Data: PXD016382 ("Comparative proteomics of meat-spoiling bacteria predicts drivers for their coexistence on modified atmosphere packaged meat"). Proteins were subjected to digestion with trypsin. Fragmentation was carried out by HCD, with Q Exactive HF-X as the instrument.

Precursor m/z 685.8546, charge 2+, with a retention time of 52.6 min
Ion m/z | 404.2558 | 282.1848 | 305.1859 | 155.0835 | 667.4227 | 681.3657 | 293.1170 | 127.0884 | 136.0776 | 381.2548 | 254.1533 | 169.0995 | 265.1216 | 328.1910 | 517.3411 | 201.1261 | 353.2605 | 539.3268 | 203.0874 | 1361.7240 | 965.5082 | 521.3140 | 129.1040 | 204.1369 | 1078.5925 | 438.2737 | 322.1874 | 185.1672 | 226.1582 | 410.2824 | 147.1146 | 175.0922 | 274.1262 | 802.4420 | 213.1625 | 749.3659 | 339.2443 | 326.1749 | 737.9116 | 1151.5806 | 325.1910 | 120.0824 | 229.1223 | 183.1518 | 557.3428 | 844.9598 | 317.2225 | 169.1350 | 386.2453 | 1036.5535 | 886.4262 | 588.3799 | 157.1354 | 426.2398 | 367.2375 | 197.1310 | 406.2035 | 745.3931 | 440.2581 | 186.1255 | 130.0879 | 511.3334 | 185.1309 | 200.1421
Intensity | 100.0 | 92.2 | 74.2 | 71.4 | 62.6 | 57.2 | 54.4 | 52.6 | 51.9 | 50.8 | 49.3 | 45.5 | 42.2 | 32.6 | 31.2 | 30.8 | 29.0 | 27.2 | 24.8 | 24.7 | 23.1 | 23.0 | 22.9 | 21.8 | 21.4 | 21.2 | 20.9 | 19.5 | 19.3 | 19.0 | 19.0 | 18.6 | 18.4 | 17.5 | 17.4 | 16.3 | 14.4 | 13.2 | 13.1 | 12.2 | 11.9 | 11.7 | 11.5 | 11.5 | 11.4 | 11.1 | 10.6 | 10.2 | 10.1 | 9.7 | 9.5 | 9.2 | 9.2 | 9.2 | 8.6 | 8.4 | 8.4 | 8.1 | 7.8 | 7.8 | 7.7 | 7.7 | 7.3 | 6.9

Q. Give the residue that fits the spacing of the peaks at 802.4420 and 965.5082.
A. A gap of 163.0662 fits tyrosine (Y), residue mass 163.0633.

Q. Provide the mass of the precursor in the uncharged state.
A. 1369.695 Da, the result of (m/z minus 1.00728) times 2.

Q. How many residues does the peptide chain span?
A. 11 amino acid residues.

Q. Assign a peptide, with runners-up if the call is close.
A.
1. YELYDLEQAVK	very high

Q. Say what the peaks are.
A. 129.1040 y1-18 | 130.0879 y1-17 | 136.0776 immonium Y | 147.1146 y1 | 265.1216 a2 | 293.1170 b2 | 317.2225 y3 | 406.2035 b3 | 802.4420 y7 | 965.5082 y8 | 1078.5925 y9
Probably mixed in: GPVIVDIPIDYKDNQALGK (3+), giving 155.0835 b2 | 204.1369 y2 | 254.1533 b3 | 367.2375 b4 | 745.3931 y7 | 1036.5535 y9 | 1151.5806 y10 | 1361.7240 y12